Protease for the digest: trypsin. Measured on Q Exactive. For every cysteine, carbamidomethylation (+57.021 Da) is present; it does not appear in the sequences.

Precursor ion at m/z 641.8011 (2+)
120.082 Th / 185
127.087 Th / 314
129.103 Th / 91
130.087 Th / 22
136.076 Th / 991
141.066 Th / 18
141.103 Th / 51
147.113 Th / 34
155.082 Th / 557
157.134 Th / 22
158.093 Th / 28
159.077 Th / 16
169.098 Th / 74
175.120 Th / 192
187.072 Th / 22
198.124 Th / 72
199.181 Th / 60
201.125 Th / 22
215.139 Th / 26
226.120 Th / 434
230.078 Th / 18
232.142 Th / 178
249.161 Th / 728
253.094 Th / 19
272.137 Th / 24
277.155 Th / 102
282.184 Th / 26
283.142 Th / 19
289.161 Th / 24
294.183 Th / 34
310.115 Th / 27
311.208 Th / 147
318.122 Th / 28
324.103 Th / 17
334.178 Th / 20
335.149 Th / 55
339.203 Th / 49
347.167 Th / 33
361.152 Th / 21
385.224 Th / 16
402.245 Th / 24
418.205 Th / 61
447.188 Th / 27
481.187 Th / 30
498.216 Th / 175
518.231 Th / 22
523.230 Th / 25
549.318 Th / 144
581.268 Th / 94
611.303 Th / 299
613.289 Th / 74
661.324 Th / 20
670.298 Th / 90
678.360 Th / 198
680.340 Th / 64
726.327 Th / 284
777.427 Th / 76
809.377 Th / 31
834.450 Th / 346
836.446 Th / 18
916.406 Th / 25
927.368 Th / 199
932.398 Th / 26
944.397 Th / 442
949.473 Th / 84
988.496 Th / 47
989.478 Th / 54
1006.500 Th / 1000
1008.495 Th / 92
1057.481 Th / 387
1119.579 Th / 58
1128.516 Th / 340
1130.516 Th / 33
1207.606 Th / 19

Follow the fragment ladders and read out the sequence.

Precursor: m/z 641.8011; charge: 2+; neutral mass: 1281.588 Da.

y series, read from the C-terminus, beginning at water plus a proton (19.018):
y1 175.120: +156.102 = R
y2 335.149: +160.029 = C(+57.02)
y3 498.216: +163.067 = Y
y4 611.303: +113.087 = L/I
y5 726.327: +115.024 = D
y ion 944.397: +218.070 = possibly A + M(+15.99), or M + S
y ion 1057.481: +113.084 = L/I
y ion 1128.516: +71.035 = A
Last y -> MH+ (whole peptide): 154.08 = possibly G + P

b ladder as read from the N-terminus, with a proton (1.007) as the base:
b2 155.082: +154.075 = possibly G + P
b3 226.120: +71.038 = A
b4 339.203: +113.083 = L/I

From these steps alone: <154.075>AL<218.070>DLYCR. L is written for L/I.

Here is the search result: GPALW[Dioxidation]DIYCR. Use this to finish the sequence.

Gap 154.075 -> GP (154.074)
Gap 218.070 -> W[Dioxidation] (218.069)
The peptide's calculated mass is 1281.581 Da.

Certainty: probable
Fragment ions: 175.120 = y1 | 335.149 = y2 | 498.216 = y3 | 611.303 = y4 | 726.327 = y5 | 944.397 = y6 | 1057.481 = y7 | 1128.516 = y8 | 613.289 = y9²⁺ | 155.082 = b2 | 226.120 = b3 | 339.203 = b4 | 158.093 = y1-NH3 | 318.122 = y2-NH3 | 481.187 = y3-NH3 | 927.368 = y6-NH3 | 127.087 = a2 | 198.124 = a3 | 311.208 = a4 | 141.103 = PA-CO internal | 169.098 = PA internal | 249.161 = IY-CO internal | 277.155 = IY internal | 282.184 = PAL internal | 324.103 = YC internal | 447.188 = LW[Dioxidation]D internal | 136.076 = imm. Y